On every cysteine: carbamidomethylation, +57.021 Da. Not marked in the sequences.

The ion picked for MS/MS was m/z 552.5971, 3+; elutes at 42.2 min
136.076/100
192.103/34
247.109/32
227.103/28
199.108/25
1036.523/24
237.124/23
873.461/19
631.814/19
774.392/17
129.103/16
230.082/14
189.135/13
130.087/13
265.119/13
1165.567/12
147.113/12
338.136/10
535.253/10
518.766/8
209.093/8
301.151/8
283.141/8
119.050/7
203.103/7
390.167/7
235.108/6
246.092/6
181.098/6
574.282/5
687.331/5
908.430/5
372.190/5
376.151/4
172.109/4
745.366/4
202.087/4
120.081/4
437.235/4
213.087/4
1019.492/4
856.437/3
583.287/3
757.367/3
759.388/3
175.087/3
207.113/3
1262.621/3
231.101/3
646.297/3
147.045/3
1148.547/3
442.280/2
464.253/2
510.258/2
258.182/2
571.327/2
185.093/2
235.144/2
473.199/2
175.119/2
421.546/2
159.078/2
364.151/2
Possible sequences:
1) YTEPEYVD(-h2o)GRGPYK | 0.85
2) none of these | 0.15
Modifications: dehydration on D8
Elemental formula: C76H106N18O24
Calculated mass: 1654.7627 Da
Protein's organism: Kuenenia stuttgartiensis
Neutral mass: 1654.769 Da
Residues the ladder does not order: Y1-T2, D8-R10, G11-Y13
Peak assignments: 136.076 is Imm-Y | 247.109 is b(2)-H2O | 227.103 is int. EP | 199.108 is int. EP-CO | 1036.523 is y(9) | 237.124 is a(2) | 873.461 is y(8) | 631.814 is y(11)++ | 774.392 is y(7) | 129.103 is y(1)-H2O | 130.087 is y(1)-NH3 | 265.119 is b(2) | 1165.567 is y(10) | 147.113 is y(1) | 518.766 is y(9)++ | 209.093 is int. EP-H2O | 390.167 is int. PEY | 574.282 is y(10)-H2O++ | 687.331 is y(12)-H2O++ | 376.151 is b(3)-H2O | 437.235 is y(8)++ | 1019.492 is y(9)-NH3 | 856.437 is y(8)-NH3 | 583.287 is y(10)++ | 757.367 is y(7)-NH3 | 1262.621 is y(11) | 1148.547 is y(10)-NH3 | 464.253 is y(4) | 510.258 is y(9)-NH3++ | 421.546 is y(11)+++

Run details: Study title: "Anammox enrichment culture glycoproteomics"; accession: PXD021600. The study's record names Candidatus Kuenenia stuttgartensis and Candidatus Brocadia sapporoensis. The sample: material: enrichment culture biomass. The protein sample was treated with trypsin for digestion. The mass spectrometer used was Q Exactive, with HCD as the fragmentation method.